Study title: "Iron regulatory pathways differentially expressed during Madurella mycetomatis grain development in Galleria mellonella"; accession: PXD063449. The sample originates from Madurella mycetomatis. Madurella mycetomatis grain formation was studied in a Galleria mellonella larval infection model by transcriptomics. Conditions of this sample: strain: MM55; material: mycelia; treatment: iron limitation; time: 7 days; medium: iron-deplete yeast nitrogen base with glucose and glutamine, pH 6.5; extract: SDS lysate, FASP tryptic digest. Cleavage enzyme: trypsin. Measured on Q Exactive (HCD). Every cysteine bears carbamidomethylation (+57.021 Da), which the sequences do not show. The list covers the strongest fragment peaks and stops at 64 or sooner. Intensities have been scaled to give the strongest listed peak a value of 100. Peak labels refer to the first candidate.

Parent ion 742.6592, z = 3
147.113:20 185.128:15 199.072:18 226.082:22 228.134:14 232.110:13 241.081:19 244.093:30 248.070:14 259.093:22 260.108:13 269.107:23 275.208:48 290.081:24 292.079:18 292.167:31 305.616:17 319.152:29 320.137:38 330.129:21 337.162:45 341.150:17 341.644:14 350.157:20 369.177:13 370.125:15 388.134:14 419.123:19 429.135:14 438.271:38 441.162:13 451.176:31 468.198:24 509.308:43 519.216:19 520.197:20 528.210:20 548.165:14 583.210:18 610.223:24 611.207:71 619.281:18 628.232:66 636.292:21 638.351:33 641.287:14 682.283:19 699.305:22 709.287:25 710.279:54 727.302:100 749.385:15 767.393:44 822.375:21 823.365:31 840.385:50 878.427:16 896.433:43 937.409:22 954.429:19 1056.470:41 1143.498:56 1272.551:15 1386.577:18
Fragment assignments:
  147.113 y1
  275.208 y2
  438.271 y3
  509.308 y4
  638.351 y5
  767.393 y6
  896.433 y7
  1056.470 y8
  1143.498 y9
  1272.551 y10
  1386.577 y11
  337.162 b3
  468.198 b4
  628.232 b5
  727.302 b6
  840.385 b7
  954.429 b8
  749.385 y6-H2O
  878.427 y7-H2O
  319.152 b3-H2O
  320.137 b3-NH3
  451.176 b4-NH3
  610.223 b5-H2O
  611.207 b5-NH3
  305.616 b5-H2O++
  709.287 b6-H2O
  710.279 b6-NH3
  822.375 b7-H2O
  823.365 b7-NH3
  937.409 b8-NH3
  699.305 a6
  226.082 int NE-H2O
  228.134 int LN
  232.110 int CV-CO
  241.081 int EE-H2O
  244.093 int NE
  248.070 int SC
  259.093 int EE
  260.108 int CV
  269.107 int HM
  290.081 int CE
  292.079 int MC
  292.167 int YK
  330.129 int EEA
  370.125 int EEE-H2O
  388.134 int EEE
  419.123 int CEE
  429.135 int HMC
  528.210 int HMCV
  548.165 int CEEE
Candidate sequences:
1) QAHMCVLNESCEEEAYKK: 0.99
Mods: only the fixed ones; Molecular formula: C91H144N26O33S3; Calculated monoisotopic mass: 2224.9551 Da; Mass error: +0.3 ppm; Bonds covered: 15 of 17; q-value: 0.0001; From protein: 40S ribosomal protein S12 (MMYC01_208485, A0A175VQW5); Position in protein: 61-78; Organism: Madurella mycetomatis; Residues whose order the peaks leave open: Q1-H3